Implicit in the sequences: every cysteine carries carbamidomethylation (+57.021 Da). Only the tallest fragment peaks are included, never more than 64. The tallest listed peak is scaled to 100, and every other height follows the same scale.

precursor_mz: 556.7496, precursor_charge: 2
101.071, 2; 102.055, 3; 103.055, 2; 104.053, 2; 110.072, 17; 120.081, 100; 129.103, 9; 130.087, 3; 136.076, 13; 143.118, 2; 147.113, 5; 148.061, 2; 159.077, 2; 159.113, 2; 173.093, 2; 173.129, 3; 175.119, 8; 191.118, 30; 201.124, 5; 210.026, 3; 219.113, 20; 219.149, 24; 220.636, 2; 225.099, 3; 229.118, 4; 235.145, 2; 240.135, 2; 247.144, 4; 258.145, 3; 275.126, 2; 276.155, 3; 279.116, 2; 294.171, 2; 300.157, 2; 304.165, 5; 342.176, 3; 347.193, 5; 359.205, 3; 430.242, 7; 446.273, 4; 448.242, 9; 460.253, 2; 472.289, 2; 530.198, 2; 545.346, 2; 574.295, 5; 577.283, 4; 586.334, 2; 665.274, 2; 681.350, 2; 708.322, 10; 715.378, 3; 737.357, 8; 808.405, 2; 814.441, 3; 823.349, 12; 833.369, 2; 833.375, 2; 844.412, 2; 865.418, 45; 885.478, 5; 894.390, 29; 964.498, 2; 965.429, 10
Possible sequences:
- FAADMETAEK	very strong
PTMs: none | Molecular formula: C47H73N11O18S | Calculated monoisotopic mass: 1111.4856 Da | Precursor error: -0.8 ppm | Share of listed intensity explained: 53% | Backbone bonds with an ion: 9 of 9 | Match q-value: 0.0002 | Neutral mass: 1111.485 Da
Peak assignments:
101.071, 2 unknown; 102.055, 3 imm. E; 103.055, 2 unknown; 104.053, 2 imm. M; 110.072, 17 unknown; 120.081, 100 imm. F; 129.103, 9 y1-H2O; 130.087, 3 y1-NH3; 136.076, 13 unknown; 143.118, 2 unknown; 147.113, 5 y1; 148.061, 2 unknown; 159.077, 2 unknown; 159.113, 2 unknown; 173.093, 2 TA internal; 173.129, 3 unknown; 175.119, 8 unknown; 191.118, 30 a2; 201.124, 5 unknown; 210.026, 3 unknown; 219.113, 20 b2; 219.149, 24 unknown; 220.636, 2 unknown; 225.099, 3 unknown; 229.118, 4 unknown; 235.145, 2 unknown; 240.135, 2 unknown; 247.144, 4 unknown; 258.145, 3 y2-H2O; 275.126, 2 unknown; 276.155, 3 y2; 279.116, 2 unknown; 294.171, 2 unknown; 300.157, 2 unknown; 304.165, 5 unknown; 342.176, 3 unknown; 347.193, 5 y3; 359.205, 3 unknown; 430.242, 7 unknown; 446.273, 4 unknown; 448.242, 9 y4; 460.253, 2 unknown; 472.289, 2 unknown; 530.198, 2 unknown; 545.346, 2 unknown; 574.295, 5 unknown; 577.283, 4 y5; 586.334, 2 unknown; 665.274, 2 unknown; 681.350, 2 unknown; 708.322, 10 y6; 715.378, 3 unknown; 737.357, 8 unknown; 808.405, 2 unknown; 814.441, 3 unknown; 823.349, 12 y7; 833.369, 2 unknown; 833.375, 2 unknown; 844.412, 2 unknown; 865.418, 45 unknown; 885.478, 5 unknown; 894.390, 29 y8; 964.498, 2 unknown; 965.429, 10 y9

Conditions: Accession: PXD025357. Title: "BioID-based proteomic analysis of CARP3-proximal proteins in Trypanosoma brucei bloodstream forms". Derived from Trypanosoma brucei. Recorded for this sample: material: cells; time: bloodstream form. The protease here was trypsin. Measured on Q Exactive. Processing: isotope clusters collapsed and converted to charge 1; other peaks left as measured.